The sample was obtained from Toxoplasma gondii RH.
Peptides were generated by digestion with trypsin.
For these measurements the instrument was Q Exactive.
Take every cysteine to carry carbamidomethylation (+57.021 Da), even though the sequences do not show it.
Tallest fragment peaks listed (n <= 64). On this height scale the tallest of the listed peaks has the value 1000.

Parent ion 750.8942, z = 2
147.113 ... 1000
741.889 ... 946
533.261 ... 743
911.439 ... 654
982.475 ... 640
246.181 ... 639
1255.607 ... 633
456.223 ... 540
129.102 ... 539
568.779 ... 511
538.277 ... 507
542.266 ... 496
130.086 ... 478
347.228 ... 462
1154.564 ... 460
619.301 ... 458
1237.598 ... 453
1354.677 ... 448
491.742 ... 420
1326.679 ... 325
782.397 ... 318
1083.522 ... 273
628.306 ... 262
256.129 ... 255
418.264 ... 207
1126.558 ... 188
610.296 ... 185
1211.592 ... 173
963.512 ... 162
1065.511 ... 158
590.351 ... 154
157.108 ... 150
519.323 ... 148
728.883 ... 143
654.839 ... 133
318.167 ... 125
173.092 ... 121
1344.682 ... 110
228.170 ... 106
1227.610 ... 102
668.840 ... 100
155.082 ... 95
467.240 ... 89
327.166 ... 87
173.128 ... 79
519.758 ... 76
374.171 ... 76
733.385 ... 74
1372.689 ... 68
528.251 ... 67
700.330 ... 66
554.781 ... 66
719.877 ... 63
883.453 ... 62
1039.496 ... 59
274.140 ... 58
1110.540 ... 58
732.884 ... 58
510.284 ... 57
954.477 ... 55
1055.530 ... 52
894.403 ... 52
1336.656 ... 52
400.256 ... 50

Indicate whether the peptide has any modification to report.
Nope.

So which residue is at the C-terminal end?
That is lysine (K).

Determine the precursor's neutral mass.
By the relation M = (m/z − 1.00728) × 2, M is 1499.774 Da.

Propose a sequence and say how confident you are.
1. RFYAPFEATATVK (0.99)

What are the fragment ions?
147.113 = y1, 246.181 = y2, 347.228 = y3, 418.264 = y4, 590.351 = y6, 963.512 = y9, 1344.682 = y12, 467.240 = b3, 538.277 = b4, 782.397 = b6, 911.439 = b7, 456.223 = b7++, 982.475 = b8, 491.742 = b8++, 1083.522 = b9, 542.266 = b9++, 1154.564 = b10, 1255.607 = b11, 628.306 = b11++, 1354.677 = b12, 129.102 = y1-H2O, 130.086 = y1-NH3, 228.170 = y2-H2O, 400.256 = y4-H2O, 1326.679 = y12-H2O, 1065.511 = b9-H2O, 533.261 = b9-H2O++, 568.779 = b10-H2O++, 1237.598 = b11-H2O, 619.301 = b11-H2O++, 1336.656 = b12-H2O, 668.840 = b12-H2O++, 510.284 = a4, 954.477 = a8, 1055.530 = a9, 1126.558 = a10, 1227.610 = a11, 741.889 = p-H2O++, 155.082 = internal AT-H2O, 173.092 = internal AT, 256.129 = internal TAT-H2O, 274.140 = internal TAT, 374.171 = internal PFE